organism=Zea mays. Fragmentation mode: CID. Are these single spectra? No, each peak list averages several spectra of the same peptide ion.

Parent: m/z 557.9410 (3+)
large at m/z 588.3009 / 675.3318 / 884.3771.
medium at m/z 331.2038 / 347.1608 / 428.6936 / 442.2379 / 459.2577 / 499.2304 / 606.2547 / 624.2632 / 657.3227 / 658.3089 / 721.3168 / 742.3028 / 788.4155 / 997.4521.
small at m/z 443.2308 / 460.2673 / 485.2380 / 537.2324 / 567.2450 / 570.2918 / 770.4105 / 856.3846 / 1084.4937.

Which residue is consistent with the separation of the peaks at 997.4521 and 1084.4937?
The gap comes to 87.0416. The residue that fits is serine (S), residue mass 87.0320.

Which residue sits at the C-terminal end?
R, that is, arginine.

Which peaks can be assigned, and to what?
y3 +VGR 331.2038, y4 +Q 459.2577, y5 +E 588.3009, y6 +S 675.3318, y7 +L 788.4155, b6 537.2324, b7 +S 624.2632, b8 +P 721.3168, b9 +Y 884.3771, b10 +L 997.4521, b10^2+ 499.2304, b11 +S 1084.4937, y4-NH3 442.2379, y5-H2O 570.2918, y6-H2O 657.3227, y6-NH3 658.3089, y7-H2O 770.4105, b7-H2O 606.2547, a9 856.3846, y4 M+1 460.2673

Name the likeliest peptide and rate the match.
GGGLHDSPYLSEQVGR (confident)

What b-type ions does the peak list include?
b6, b7, b8, b9, b10 and b11.

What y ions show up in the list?
y3, y4, y5, y6 and y7.